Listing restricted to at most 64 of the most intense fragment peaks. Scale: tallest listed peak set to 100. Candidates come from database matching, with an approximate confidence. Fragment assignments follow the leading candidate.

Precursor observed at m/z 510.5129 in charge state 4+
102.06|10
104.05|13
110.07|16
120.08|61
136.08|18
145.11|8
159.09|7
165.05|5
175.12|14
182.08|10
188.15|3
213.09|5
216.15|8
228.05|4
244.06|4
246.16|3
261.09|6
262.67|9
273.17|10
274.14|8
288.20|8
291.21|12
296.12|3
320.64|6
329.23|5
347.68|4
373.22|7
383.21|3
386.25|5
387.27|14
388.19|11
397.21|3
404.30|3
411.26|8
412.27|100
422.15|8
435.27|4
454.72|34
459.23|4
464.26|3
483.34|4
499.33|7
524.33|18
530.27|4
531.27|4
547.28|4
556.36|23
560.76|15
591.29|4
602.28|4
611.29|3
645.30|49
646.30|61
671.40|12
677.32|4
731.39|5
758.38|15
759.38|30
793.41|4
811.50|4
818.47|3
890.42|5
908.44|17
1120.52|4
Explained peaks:
104.05 M immonium
110.07 H immonium
120.08 F immonium
145.11 whole tag
175.12 y1
262.67 y4++
274.14 b3++
288.20 y2
347.68 b4++
387.27 y3
397.21 b5++
454.72 b6++
524.33 y4
531.27 FFHV internal
547.28 b3
560.76 b8++
602.28 b9-H2O++
611.29 b9++
671.40 y5
677.32 b4-NH3
793.41 b5
818.47 y6
890.42 b6-H2O
908.44 b6
1120.52 b8
Top candidate: (itraq4)-MRDFVDPDTFFHVLR (99%)
Mods: an iTRAQ 4-plex tag on the N-terminus
Calculated mass: 2038.0217 Da
Error: +0.4 ppm
Backbone bonds with an ion: 11 of 14
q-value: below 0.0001
Precursor neutral mass: 2038.022 Da
Order not fixed by the main ion series: M1-D3, P7-D8

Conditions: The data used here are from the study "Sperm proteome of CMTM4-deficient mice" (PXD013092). The sample originates from Mus musculus. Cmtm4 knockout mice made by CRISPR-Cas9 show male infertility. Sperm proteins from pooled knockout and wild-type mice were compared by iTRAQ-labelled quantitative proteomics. Proteolysis: trypsin. Instrument = Q Exactive.